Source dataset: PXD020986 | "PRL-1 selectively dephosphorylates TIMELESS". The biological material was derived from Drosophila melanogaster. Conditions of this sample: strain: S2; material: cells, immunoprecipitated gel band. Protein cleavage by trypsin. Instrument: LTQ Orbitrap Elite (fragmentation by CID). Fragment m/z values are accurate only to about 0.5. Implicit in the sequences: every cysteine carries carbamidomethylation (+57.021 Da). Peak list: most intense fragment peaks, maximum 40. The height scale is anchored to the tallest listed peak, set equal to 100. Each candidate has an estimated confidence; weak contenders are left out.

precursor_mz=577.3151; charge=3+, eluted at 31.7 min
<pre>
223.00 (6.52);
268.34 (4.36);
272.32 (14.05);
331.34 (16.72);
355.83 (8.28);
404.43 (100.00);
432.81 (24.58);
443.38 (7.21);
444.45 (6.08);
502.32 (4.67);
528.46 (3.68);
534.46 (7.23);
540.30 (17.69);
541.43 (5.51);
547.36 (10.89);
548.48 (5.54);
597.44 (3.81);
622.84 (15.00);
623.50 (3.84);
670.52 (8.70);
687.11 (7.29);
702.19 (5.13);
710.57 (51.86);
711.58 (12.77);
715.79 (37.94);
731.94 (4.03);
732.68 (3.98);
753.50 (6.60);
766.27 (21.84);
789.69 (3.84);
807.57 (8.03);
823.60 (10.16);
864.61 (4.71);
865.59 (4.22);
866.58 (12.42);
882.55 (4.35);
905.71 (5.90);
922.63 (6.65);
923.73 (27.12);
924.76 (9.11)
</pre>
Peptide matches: {"AGATGKPGLLGPP[Oxidation]GPPGGGR": "fairly confident"}
Mods: oxidation on P13 | Molecular formula: C75H124N24O23 | Theoretical neutral mass: 1728.9271 Da | Precursor error: -2.1 ppm | Intensity explained: 77% | Measured neutral mass: 1728.923 Da
Peaks accounted for:
<pre>
223.00 (6.52) (unknown);
268.34 (4.36) (unknown);
272.32 (14.05) (y3-NH3);
331.34 (16.72) (unknown);
355.83 (8.28) (y8++);
404.43 (100.00) (y9++);
432.81 (24.58) (y10++);
443.38 (7.21) (y5);
444.45 (6.08) (unknown);
502.32 (4.67) (unknown);
528.46 (3.68) (unknown);
534.46 (7.23) (unknown);
540.30 (17.69) (y6);
541.43 (5.51) (y6 iso1);
547.36 (10.89) (unknown);
548.48 (5.54) (unknown);
597.44 (3.81) (y7);
622.84 (15.00) (y14++);
623.50 (3.84) (unknown);
670.52 (8.70) (unknown);
687.11 (7.29) (y15++);
702.19 (5.13) (unknown);
710.57 (51.86) (y8);
711.58 (12.77) (y8 iso1);
715.79 (37.94) (y16++);
731.94 (4.03) (unknown);
732.68 (3.98) (unknown);
753.50 (6.60) (b9);
766.27 (21.84) (y17++);
789.69 (3.84) (unknown);
807.57 (8.03) (y9);
823.60 (10.16) (unknown);
864.61 (4.71) (y10);
865.59 (4.22) (unknown);
866.58 (12.42) (b10);
882.55 (4.35) (unknown);
905.71 (5.90) (b11-H2O);
922.63 (6.65) (unknown);
923.73 (27.12) (b11);
924.76 (9.11) (b11 iso1)
</pre>